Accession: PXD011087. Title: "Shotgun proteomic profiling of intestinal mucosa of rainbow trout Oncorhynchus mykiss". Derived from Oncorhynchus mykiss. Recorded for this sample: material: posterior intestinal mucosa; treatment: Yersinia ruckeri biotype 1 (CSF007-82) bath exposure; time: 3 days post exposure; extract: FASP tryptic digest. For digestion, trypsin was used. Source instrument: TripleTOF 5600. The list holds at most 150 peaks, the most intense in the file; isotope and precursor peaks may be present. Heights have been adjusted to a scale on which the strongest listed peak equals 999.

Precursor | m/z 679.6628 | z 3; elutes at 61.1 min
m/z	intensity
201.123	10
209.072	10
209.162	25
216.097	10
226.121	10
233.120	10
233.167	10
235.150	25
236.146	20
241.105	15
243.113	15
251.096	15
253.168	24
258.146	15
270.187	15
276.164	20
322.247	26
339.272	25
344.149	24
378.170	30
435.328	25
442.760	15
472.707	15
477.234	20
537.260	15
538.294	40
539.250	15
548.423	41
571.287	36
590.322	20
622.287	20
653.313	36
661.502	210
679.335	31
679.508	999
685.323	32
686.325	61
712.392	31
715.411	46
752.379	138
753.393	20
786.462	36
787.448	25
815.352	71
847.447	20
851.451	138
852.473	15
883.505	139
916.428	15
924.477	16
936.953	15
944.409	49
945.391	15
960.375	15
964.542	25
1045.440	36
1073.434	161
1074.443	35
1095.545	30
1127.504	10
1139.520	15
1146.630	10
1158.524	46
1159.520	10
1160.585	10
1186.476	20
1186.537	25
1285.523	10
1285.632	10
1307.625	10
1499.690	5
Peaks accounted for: 538.29 y(4), 653.31 y(5) +D, 752.38 y(6) +V, 851.45 y(7) +V, 964.54 y(8) +L, 270.19 b(2) +LR, 571.29 b(5) +GED, 686.33 b(6) +D, 815.35 b(7) +E, 944.41 b(8) +E, 472.71 b(8)²⁺, 1073.43 b(9) +E, 1186.54 b(10) +L, 1499.69 b(13) +VVD, 258.15 y(2)-H2O, 253.17 b(2)-NH3, 1045.44 a(9), 1158.52 a(10), 378.17 VDY internal, 477.23 VVDY internal, 1074.44 b(9) 13C, 1159.52 a(10) 13C
First choice: LRGEDDEEELVVDYVEK
Match confidence: near certain, 99%
Other contenders: none
PTMs: none; Elemental formula: C87H137N21O35; Precursor error: +3.9 ppm; Bond coverage: 10 of 16; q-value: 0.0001; Measured neutral mass: 2035.967 Da; Stretches of unproven order: L1-R2, G3-D5, Y14-K17